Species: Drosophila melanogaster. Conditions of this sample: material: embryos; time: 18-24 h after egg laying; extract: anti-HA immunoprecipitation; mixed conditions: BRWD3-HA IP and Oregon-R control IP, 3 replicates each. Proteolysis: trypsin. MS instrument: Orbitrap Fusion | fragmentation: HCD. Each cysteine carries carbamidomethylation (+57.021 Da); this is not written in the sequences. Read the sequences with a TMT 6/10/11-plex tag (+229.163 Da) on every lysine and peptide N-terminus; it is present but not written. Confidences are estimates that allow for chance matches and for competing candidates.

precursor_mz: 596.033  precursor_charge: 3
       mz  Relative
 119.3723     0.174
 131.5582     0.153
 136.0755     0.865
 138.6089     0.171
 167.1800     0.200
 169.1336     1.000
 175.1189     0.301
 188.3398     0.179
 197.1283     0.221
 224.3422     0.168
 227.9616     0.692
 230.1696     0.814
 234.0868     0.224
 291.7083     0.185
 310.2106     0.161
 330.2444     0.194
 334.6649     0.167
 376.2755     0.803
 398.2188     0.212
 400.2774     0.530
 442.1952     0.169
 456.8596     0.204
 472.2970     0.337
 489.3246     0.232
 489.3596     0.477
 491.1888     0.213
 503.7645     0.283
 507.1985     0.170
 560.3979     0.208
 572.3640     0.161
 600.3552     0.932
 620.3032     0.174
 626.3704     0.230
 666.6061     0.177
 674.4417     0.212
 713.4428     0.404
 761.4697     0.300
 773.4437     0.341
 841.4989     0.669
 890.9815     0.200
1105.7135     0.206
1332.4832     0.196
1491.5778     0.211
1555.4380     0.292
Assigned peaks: 376.2755 (y1+ +K); 489.3596 (y2+ +L); 560.3979 (y3+ +A); 674.4417 (y4+ +N); 761.4697 (y5+ +S); 472.2970 (b2+ +EL); 600.3552 (b3+ +Q); 713.4428 (b4+ +L); 841.4989 (b5+ +Q); 572.3640 (a3+); 230.1696 (cleaved tag)
Call: ELQLQLASNALK
Estimated confidence: almost certain
Close rivals: nothing close
Modifications: only the fixed ones; Molecular formula: C74[13C]8H142N18[15N]2O23; Calculated mass: 1785.0766 Da; Intensity explained: 37%; Bond coverage: 9 of 11; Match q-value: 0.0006; Residues the ladder does not order: E1-L2, L6-A7